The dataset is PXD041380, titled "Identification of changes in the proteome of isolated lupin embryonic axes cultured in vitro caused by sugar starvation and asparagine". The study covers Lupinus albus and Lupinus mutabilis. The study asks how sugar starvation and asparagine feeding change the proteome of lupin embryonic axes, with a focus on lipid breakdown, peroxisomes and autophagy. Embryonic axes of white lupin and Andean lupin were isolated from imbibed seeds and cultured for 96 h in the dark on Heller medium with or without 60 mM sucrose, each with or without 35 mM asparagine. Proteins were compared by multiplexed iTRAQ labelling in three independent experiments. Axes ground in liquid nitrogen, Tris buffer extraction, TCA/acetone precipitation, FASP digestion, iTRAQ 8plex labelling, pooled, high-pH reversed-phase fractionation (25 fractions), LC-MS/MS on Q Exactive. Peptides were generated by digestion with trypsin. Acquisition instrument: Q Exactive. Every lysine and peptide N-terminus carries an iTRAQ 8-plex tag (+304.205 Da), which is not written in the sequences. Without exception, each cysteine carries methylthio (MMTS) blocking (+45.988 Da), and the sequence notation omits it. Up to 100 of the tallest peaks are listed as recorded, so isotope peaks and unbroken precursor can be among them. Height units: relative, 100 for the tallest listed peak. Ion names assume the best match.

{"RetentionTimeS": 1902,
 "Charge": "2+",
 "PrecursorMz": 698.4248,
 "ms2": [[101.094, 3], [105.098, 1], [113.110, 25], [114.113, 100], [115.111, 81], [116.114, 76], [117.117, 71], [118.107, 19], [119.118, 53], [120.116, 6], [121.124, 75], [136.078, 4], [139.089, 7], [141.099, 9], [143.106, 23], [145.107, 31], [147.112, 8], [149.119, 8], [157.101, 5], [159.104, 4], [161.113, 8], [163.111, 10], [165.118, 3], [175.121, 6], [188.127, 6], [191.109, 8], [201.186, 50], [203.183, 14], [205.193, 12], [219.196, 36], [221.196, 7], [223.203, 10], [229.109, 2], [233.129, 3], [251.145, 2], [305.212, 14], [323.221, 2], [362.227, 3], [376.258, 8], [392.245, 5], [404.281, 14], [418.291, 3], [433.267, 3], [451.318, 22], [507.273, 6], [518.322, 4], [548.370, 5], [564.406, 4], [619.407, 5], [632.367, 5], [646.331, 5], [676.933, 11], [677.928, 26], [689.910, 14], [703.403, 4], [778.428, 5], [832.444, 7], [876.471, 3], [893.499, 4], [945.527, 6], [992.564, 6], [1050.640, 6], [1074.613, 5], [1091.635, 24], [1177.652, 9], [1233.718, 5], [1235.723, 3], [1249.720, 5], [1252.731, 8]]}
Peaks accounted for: 451.318 y1; 564.406 y2; 992.564 y6; 404.281 b1; 518.322 b2; 632.367 b3; 703.403 b4; 832.444 b5; 945.527 b6; 689.910 prec-NH3++; 305.212 cleaved tag; 113.110 reporter; 114.113 reporter; 115.111 reporter; 116.114 reporter; 117.117 reporter; 118.107 reporter; 119.118 reporter; 120.116 reporter
Likeliest peptide: VNNAELK
Conf.: near certain
Alternatives: -
Chemical formula: C47[13C]14H106N16[15N]2O18; Monoisotopic mass: 1394.8343 Da; Error: +0.5 ppm; Intensity explained: 51%; Cleavages seen: 6 of 6; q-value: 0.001